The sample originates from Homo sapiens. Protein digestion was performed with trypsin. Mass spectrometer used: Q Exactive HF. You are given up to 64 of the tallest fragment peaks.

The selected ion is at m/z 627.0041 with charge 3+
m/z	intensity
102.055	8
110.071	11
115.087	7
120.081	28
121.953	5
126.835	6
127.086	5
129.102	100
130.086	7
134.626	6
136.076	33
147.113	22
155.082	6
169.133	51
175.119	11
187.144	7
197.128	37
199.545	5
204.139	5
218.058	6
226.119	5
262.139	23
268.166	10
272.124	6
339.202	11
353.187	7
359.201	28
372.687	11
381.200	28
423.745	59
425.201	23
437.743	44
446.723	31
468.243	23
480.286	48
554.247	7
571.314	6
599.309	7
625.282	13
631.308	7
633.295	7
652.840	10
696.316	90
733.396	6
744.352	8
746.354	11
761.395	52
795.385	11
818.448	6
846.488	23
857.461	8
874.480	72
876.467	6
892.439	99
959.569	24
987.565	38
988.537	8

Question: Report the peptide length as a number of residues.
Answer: The peptide has 16 residues.

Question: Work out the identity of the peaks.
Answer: [(147.113, "y1 +K"), (262.139, "y2 +D"), (425.201, "y3 +Y"), (554.247, "y4 +E"), (625.282, "y5 +A"), (696.316, "y6 +A"), (795.385, "y7 +V"), (892.439, "y8 +P"), (446.723, "y8^2"), (761.395, "b6"), (381.200, "b6^2"), (874.480, "b7 +I"), (437.743, "b7^2"), (987.565, "b8 +I"), (129.102, "y1-H2O"), (130.086, "y1-NH3"), (372.687, "b6-NH3^2"), (857.461, "b7-NH3"), (733.396, "a6"), (846.488, "a7"), (959.569, "a8"), (169.133, "internal PV-CO"), (197.128, "internal PV"), (268.166, "internal PVA"), (272.124, "internal AAE"), (339.202, "internal PVAA"), (468.243, "internal PVAAE"), (631.308, "internal PVAAEY"), (102.055, "imm. E"), (120.081, "imm. F"), (136.076, "imm. Y")]

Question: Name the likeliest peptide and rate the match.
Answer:
* KFAREEIIPVAAEYDK (99%)

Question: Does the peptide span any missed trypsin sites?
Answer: Yes: after K1 and R4 (2 in all).

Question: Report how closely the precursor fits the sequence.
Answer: m/z (calc) = 627.0035; error = +0.9 ppm.

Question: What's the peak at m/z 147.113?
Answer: The ion y1 accounts for m/z 147.113: the last residue (K), charge 1+.

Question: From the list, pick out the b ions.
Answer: b6, b7 and b8.